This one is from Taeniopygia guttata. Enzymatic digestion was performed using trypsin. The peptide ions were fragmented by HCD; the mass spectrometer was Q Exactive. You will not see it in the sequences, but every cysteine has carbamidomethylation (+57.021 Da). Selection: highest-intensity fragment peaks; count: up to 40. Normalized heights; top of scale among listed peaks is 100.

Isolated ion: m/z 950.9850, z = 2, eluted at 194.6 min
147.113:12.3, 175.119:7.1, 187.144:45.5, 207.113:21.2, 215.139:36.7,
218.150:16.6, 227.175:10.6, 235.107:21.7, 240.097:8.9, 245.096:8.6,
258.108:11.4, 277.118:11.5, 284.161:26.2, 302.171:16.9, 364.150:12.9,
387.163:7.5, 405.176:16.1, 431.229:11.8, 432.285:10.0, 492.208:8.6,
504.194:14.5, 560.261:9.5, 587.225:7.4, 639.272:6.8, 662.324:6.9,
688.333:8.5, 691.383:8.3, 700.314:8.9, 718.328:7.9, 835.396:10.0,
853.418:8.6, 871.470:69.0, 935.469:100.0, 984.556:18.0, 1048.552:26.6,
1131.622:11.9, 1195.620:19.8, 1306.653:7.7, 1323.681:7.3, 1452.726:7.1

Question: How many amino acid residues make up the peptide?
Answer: 16 amino acid residues.

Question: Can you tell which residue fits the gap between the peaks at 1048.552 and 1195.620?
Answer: Subtraction gives 147.068, which matches the residue mass of phenylalanine (F) (147.068).

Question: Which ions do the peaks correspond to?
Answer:
m/z 147.11: y1 +K
m/z 218.15: y2 +A
m/z 432.29: y4 +TI
m/z 691.38: y6 +MQ
m/z 935.47: y8 +PM(+15.99)
m/z 1048.55: y9 +L
m/z 1195.62: y10 +F
m/z 1323.68: y11 +Q
m/z 1452.73: y12 +E
m/z 215.14: b2 +TL
m/z 302.17: b3 +S
m/z 853.42: b7
m/z 871.47: y8-CH4SO
m/z 984.56: y9-CH4SO
m/z 1131.62: y10-CH4SO
m/z 1306.65: y11-NH3
m/z 284.16: b3-H2O
m/z 431.23: b4-H2O
m/z 688.33: b6-H2O
m/z 835.40: b7-H2O
m/z 187.14: a2
m/z 207.11: int(SF-CO)
m/z 235.11: int(SF)
m/z 240.10: int(EQ-H2O)
m/z 245.10: int(PM(+15.99))
m/z 258.11: int(EQ)
m/z 277.12: int(FE)
m/z 364.15: int(SFE)
m/z 387.16: int(FEQ-H2O)
m/z 405.18: int(FEQ)
m/z 492.21: int(SFEQ)
m/z 504.19: int(PM(+15.99)MQ)
m/z 718.33: int(PM(+15.99)MQTI)

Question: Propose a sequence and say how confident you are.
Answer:
- TLSFEQFLPM(+15.99)MQTIAK (prob. 90%)
- TLSFEQFLPMM(+15.99)QTIAK (prob. 5%)
Localization is not certain.